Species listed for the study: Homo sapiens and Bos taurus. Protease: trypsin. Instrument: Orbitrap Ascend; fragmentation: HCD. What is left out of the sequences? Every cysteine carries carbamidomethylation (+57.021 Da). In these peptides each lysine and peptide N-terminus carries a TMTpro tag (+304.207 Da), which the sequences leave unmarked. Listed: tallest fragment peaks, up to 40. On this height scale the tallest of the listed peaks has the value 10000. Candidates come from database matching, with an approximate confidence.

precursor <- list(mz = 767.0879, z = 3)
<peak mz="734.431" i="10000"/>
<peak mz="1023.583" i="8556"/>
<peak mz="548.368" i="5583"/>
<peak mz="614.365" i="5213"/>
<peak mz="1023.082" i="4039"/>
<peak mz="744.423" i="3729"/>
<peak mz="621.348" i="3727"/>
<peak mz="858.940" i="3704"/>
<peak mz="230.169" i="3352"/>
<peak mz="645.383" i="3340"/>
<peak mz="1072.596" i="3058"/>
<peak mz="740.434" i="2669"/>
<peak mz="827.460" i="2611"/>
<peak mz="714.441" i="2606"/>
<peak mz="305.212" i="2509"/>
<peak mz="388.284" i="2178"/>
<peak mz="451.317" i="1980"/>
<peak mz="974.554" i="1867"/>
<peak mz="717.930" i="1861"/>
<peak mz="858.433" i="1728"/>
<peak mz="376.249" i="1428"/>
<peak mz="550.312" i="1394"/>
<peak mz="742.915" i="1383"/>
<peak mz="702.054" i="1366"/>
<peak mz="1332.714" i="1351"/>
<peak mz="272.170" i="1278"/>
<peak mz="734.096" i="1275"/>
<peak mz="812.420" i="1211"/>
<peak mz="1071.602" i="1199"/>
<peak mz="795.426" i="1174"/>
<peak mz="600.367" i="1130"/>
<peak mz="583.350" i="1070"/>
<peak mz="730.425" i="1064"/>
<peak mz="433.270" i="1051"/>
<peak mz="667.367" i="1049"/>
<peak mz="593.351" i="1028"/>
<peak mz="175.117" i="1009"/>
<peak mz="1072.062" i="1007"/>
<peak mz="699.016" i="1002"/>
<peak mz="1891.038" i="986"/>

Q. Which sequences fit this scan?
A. AYQQKPYPS[Phospho]PK - almost certain, 99%

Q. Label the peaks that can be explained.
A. prec-H3PO4+++ 734.43; y2+ 548.37; b5++ 614.37; b7++ 744.42; b9-H3PO4++ 827.46; y4-H3PO4+ 714.44; intact tag 305.21; y1+ 451.32; y6-H3PO4+ 974.55; b1+ 376.25; y4+ 812.42; b4+ 795.43; b3+ 667.37